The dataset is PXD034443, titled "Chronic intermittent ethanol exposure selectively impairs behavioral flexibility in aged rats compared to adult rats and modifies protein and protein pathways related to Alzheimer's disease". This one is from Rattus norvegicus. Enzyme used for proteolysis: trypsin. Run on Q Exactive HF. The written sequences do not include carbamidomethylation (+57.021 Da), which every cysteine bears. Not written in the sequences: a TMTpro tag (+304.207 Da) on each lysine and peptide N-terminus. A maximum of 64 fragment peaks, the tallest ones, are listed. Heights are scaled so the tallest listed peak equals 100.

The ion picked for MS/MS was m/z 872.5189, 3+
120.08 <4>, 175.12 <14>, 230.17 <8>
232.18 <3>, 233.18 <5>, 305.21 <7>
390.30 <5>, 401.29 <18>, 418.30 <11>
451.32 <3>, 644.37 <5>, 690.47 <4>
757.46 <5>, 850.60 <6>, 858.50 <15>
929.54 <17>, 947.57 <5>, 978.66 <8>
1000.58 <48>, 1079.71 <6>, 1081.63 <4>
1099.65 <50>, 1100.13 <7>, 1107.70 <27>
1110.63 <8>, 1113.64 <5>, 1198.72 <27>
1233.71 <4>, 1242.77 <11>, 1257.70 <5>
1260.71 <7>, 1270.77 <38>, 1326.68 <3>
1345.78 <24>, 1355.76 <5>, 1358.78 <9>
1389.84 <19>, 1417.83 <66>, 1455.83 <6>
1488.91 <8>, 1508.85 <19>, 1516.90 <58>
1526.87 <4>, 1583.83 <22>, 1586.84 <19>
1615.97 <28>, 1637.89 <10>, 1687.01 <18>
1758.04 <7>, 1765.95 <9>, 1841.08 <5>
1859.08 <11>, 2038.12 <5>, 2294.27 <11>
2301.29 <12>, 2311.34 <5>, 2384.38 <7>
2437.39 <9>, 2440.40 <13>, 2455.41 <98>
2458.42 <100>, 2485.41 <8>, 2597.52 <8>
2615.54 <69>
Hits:
1) LKQEYFVVAATLQDIIR [high]
Mods: only the fixed ones
Elemental formula: C109[13C]14H201N25[15N]4O32
Mass error: +0.2 ppm
Matched intensity: 63%
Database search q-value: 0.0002
Observed mass: 2614.535 Da
Stretches of unproven order: Q13-D14
Ion assignments:
imm(F)	120.08
y1	175.12
intact tag	305.21
a1	390.30
y3	401.29
b1	418.30
y5	644.37
y6	757.46
b2	850.60
y7	858.50
y8	929.54
b3	978.66
y9	1000.58
a4	1079.71
y10-H2O	1081.63
y10	1099.65
b4	1107.70
y11	1198.72
a5	1242.77
b5	1270.77
y12	1345.78
a6	1389.84
b6	1417.83
a7	1488.91
y13	1508.85
b7	1516.90
b8	1615.97
y14	1637.89
b9	1687.01
b10	1758.04
y15	1765.95
b11-H2O	1841.08
b11	1859.08
b15-NH3	2311.34
precursor	2615.54